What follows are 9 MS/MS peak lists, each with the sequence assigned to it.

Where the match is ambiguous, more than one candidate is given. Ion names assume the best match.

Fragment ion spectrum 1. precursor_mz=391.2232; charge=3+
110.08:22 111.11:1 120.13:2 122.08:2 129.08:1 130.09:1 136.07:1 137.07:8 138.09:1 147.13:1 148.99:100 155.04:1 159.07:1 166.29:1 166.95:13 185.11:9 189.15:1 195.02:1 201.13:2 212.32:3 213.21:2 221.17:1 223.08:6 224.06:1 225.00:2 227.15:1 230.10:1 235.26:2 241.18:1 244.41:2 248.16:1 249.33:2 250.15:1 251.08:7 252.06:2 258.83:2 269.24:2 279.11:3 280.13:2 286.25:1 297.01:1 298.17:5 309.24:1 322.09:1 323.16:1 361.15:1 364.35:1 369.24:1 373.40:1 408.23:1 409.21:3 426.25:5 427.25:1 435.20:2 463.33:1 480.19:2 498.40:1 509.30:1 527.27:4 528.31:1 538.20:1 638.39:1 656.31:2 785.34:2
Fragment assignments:
y1 185.11
y2 298.17
y3 426.25
y4 527.27
y6 785.34
b2 251.08
y3-NH3 409.21
a2 223.08
b4-H2O 3+ or y1-H2O 166.95
immonium H 110.08
y3 iso1 427.25
y4 iso1 528.31
Match: HLK[Label:13C(6)15N(2)]EETQLR[Label:13C(6)15N(4)] [99%]
Monoisotopic mass: 1170.6476 Da

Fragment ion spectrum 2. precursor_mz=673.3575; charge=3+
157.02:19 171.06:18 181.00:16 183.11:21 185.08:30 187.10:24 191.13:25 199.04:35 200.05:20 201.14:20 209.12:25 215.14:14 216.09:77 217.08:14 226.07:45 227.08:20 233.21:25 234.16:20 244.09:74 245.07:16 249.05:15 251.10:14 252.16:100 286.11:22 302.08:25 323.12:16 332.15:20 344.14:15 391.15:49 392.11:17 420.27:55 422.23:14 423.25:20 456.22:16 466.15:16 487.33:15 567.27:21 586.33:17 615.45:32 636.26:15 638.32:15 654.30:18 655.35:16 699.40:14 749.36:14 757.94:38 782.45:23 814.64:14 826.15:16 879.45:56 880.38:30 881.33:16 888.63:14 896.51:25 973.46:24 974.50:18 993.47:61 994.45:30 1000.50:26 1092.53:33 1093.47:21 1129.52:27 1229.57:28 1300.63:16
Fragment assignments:
y2 252.16
y3 323.12
y4 420.27
y5 567.27
y6 654.30
y7 782.45
y8 879.45
y9 993.47
y10 1092.53
y11 1229.57
y11 2+ 615.45
y12 1300.63
y14 2+ 757.94
y15 2+ 814.64
b2 244.09
b3 391.15
b2-H2O 226.07
a2 216.09
b3 iso1 392.11
y8 iso1 880.38
y9 iso1 994.45
y10 iso1 1093.47
Match: NEFITLAHVNPQSFPAPK[Label:13C(6)15N(2)] [99%]
Monoisotopic mass: 2017.0513 Da

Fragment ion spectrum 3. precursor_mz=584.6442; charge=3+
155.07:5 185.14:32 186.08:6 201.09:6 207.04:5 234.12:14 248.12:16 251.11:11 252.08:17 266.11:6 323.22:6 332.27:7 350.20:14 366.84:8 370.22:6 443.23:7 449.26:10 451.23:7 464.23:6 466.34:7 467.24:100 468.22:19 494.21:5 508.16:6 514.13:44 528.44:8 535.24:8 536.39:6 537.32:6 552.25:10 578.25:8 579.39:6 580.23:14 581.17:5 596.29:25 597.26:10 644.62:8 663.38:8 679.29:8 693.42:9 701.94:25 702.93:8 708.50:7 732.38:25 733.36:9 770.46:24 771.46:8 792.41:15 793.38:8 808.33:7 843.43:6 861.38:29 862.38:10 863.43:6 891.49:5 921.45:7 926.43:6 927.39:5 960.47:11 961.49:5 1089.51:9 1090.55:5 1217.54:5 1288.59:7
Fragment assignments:
y1 185.14
y3 370.22
y4 467.24
y4 2+ 234.12
y5 596.29
y6 732.38
y6 2+ 366.84
y7 861.38
y8 960.47
y9 1089.51
y10 1217.54
y11 1288.59
y12 2+ 701.94
y13 2+ 770.46
y13 3+ 514.13
b3 350.20
b4 464.23
b5 535.24
b6 663.38
b7 792.41
b8 891.49
y4-H2O 449.26
y5-H2O 578.25
y7-H2O 843.43
y4 iso1 468.22
y5 iso1 597.26
y6 iso1 733.36
b7 iso1 793.38
y7 iso1 862.38
y8 iso1 961.49
y9 iso1 1090.55
Match: VLHNAQEVEK[Label:13C(6)15N(2)]EPGQR[Label:13C(6)15N(4)] [99%]
Monoisotopic mass: 1750.9081 Da

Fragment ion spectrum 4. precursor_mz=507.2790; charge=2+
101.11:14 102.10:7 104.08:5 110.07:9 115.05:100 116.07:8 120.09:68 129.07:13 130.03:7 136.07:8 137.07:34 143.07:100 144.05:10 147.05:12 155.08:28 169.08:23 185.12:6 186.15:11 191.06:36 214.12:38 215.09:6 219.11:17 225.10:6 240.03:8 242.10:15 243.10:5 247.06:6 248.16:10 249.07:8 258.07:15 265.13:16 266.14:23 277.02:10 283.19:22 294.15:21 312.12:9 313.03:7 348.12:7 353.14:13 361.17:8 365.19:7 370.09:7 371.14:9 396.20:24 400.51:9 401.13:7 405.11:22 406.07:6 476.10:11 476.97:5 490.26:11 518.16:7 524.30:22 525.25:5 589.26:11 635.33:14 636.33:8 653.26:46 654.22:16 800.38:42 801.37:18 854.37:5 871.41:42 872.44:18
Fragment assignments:
y1 155.08
y2 283.19
y3 396.20
y4 524.30
y5 653.26
y6 800.38
y7 871.41
b2 143.07
b3 214.12
b4 361.17
b5 490.26
y1-H2O 137.07
y2-H2O 265.13
y2-NH3 266.14
y5-H2O 635.33
y7-NH3 854.37
a2 115.05
a3 186.15
immonium F 120.09
y4 iso1 525.25
y5 iso1 654.22
y6 iso1 801.37
y7 iso1 872.44
Match: AAAFEQLQK[Label:13C(6)15N(2)] [99%]
Monoisotopic mass: 1012.5433 Da

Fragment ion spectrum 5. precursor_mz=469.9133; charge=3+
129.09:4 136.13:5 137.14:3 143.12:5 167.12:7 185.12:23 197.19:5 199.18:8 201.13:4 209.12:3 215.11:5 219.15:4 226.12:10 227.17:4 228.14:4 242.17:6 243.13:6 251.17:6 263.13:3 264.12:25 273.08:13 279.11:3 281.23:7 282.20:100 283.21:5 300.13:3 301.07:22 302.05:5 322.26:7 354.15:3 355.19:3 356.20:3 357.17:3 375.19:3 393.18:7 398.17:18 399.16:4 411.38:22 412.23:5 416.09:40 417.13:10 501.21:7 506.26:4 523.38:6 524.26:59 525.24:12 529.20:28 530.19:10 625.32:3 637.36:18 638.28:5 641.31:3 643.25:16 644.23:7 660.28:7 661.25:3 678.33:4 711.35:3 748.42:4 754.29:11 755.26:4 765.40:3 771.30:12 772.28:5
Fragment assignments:
y1 185.12
y2 282.20
y3 411.38
y4 524.26
y5 637.36
y6 765.40
b2 301.07
b3 416.09
b4 529.20
b5 643.25
b6 771.30
y1-H2O 167.12
y2-H2O 264.12
y3-H2O 393.18
y4-H2O 506.26
b3-H2O 398.17
b6-NH3 754.29
a2 273.08
immonium Y 136.13
b3-H2O iso1 399.16
y3 iso1 412.23
b3 iso1 417.13
y4 iso1 525.24
b4 iso1 530.19
y5 iso1 638.28
b5 iso1 644.23
b6-NH3 iso1 755.26
b6 iso1 772.28
Match: HYDLNQLLEPR[Label:13C(6)15N(4)] [99%]
Monoisotopic mass: 1406.7182 Da

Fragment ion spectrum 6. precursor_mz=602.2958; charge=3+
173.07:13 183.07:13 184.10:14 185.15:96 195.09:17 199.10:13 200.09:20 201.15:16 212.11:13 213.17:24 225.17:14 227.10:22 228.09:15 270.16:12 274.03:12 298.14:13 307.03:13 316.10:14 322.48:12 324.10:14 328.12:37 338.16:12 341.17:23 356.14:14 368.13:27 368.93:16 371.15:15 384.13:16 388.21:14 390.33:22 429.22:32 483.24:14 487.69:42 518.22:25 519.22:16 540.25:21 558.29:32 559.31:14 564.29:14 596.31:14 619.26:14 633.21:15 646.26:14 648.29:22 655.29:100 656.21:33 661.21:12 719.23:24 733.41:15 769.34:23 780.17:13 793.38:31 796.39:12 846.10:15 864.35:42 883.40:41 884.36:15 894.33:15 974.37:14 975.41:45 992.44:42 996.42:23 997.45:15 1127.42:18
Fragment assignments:
y1 185.15
y2 316.10
y3 429.22
y4 558.29
y5 655.29
y5 2+ 328.12
y6 769.34
y7 883.40
y8 996.42
y14 2+ 846.10
b2 212.11
b3 341.17
y2-H2O 298.14
y4-H2O 540.25
b2-NH3 195.09
b3-NH3 324.10
b6-NH3 661.21
a2 184.10
y9 2+ or y14 3+ 564.29
p-H2O 3+ 596.31
y4 iso1 559.31
y5 iso1 656.21
y7 iso1 884.36
y8 iso1 997.45
Match: NPEISHMLNNPELMR[Label:13C(6)15N(4)] [99%]
Monoisotopic mass: 1803.8635 Da

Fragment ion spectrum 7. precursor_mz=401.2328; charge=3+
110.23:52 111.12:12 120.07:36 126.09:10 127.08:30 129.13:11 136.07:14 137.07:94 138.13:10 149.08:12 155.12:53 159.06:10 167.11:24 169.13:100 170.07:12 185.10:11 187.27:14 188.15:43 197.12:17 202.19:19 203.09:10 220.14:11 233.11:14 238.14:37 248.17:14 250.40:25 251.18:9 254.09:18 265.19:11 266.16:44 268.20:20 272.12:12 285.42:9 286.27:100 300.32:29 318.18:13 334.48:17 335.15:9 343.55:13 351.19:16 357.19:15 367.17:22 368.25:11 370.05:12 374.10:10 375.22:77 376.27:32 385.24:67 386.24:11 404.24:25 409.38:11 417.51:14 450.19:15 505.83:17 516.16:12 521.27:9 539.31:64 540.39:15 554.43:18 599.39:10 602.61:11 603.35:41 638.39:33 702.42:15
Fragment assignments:
y1 155.12
y2 268.20
y4 516.16
y5 603.35
y6 702.42
b2 266.16
b3 2+ 202.19
b5 599.39
b5 2+ 300.32
y1-H2O 137.07
b2-H2O 248.17
a2 238.14
a3 375.22
b3-H2O or b7-H2O 2+ 385.24
immonium H 110.23
Match: R[Label:13C(6)15N(4)]VHPVSTM[Oxidation]IK[Label:13C(6)15N(2)] [99%]
Monoisotopic mass: 1200.6768 Da

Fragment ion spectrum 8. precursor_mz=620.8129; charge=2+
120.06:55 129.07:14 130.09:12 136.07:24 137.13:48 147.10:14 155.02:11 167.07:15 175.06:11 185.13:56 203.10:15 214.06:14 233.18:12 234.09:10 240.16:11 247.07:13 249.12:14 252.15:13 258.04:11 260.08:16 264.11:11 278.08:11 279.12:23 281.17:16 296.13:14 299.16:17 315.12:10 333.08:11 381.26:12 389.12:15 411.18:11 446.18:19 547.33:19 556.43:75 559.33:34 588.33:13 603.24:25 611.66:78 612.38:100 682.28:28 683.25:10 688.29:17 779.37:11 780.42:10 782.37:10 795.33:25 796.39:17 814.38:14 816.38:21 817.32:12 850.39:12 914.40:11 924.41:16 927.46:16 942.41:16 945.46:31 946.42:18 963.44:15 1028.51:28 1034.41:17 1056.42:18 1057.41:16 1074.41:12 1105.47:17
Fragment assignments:
y1 185.13
y2 299.16
y3 446.18
y4 559.33
y5 688.29
y6 816.38
y7 945.46
y8 2+ 556.43
b2 296.13
b5 682.28
b6 795.33
b7 942.41
b8 1056.42
y1-H2O 167.07
y2-H2O 281.17
y7-H2O 927.46
b2-H2O 278.08
b2-NH3 279.12
b7-H2O 924.41
a7 914.40
a8 1028.51
p-H2O 2+ 611.66
immonium F 120.06
b5 iso1 683.25
y6 iso1 817.32
y7 iso1 946.42
Match: ER[Label:13C(6)15N(4)]EQELFNR[Label:13C(6)15N(4)] [99%]
Monoisotopic mass: 1239.6111 Da

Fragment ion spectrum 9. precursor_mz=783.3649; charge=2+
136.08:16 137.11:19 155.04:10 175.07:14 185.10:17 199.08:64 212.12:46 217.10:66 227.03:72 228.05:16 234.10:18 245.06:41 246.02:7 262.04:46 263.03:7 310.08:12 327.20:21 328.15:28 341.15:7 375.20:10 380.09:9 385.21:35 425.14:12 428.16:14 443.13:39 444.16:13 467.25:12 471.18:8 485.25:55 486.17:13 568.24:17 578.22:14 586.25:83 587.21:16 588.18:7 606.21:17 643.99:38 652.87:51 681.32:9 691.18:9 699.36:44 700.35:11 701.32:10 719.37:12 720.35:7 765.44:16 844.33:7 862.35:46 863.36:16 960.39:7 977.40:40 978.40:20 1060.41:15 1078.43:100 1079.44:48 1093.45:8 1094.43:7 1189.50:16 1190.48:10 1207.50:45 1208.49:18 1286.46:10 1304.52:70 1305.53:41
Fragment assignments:
y1 155.04
y2 212.12
y3 327.20
y4 428.16
y5 485.25
y6 586.25
y7 699.36
y8 862.35
y9 977.40
y10 1078.43
y11 1207.50
y12 1304.52
y12 2+ 652.87
b2 262.04
y1-H2O 137.11
y3-NH3 310.08
y5-H2O 467.25
y6-H2O 568.24
y7-H2O 681.32
y8-H2O 844.33
y9-NH3 960.39
y10-H2O 1060.41
y11-H2O 1189.50
y12-H2O 1286.46
b2-NH3 245.06
b3-H2O 341.15
b4-NH3 471.18
a2 234.10
immonium Y 136.08
y5 iso1 486.17
y6 iso1 587.21
y7 iso1 700.35
y8 iso1 863.36
y9 iso1 978.40
y10 iso1 1079.44
y11 iso1 1208.49
y12 iso1 1305.53
Match: FNPETDYLTGTDGK[Label:13C(6)15N(2)] [99%]
Monoisotopic mass: 1564.7137 Da

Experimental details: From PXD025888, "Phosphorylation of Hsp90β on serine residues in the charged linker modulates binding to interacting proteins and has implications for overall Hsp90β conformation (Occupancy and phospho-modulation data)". The sample under study is from Homo sapiens. Instrument = Orbitrap Fusion. Fragments were measured at unit resolution, so match them within 0.5 m/z.